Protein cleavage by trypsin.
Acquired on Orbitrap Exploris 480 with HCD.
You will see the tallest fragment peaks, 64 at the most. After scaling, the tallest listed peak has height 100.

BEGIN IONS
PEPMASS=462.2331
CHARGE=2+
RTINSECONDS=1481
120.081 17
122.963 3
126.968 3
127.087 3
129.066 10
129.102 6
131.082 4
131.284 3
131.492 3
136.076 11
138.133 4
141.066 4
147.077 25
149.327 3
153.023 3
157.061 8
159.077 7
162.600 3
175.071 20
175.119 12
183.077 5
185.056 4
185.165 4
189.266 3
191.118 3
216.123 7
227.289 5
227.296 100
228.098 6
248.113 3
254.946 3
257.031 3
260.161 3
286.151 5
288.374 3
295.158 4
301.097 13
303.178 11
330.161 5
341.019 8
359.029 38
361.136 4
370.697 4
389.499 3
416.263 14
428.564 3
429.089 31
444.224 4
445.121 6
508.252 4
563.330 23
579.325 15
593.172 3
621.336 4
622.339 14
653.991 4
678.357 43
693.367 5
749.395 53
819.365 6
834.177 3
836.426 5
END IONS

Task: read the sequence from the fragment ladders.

The precursor at m/z 462.2331, charge 2+, has a neutral mass of 922.452 Da.

y-ion ladder, read starting at the C-terminus, from H2O plus a proton (19.018):
y1 175.119: +156.101 = R
y2 303.178: +128.059 = Q
y3 416.263: +113.085 = L/I
y4 563.330: +147.067 = F
y5 678.357: +115.027 = D
y6 749.395: +71.038 = A
y7 836.426: +87.031 = S
From: last y ion; to: whole peptide (MH+); difference: 87.03 = S

b ladder, starting at 1.007 for a proton, read from the N-terminus:
b2 175.071: +174.064 = tentatively S + S
b? 361.136: +186.065 = a gap (could be W, or A + D, or E + G, in either order)

SSADFLQR matches; calculated mass 922.451 Da. Note that the steps do not separate L from I.

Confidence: high
Peak labels:
y1: 175.119
y2: 303.178
y3: 416.263
y4: 563.330
y5: 678.357
y6: 749.395
y7: 836.426
b2: 175.071
b4: 361.136
y2-NH3: 286.151
b2-H2O: 157.061
b3-H2O: 228.098
a2: 147.077
imm. F: 120.081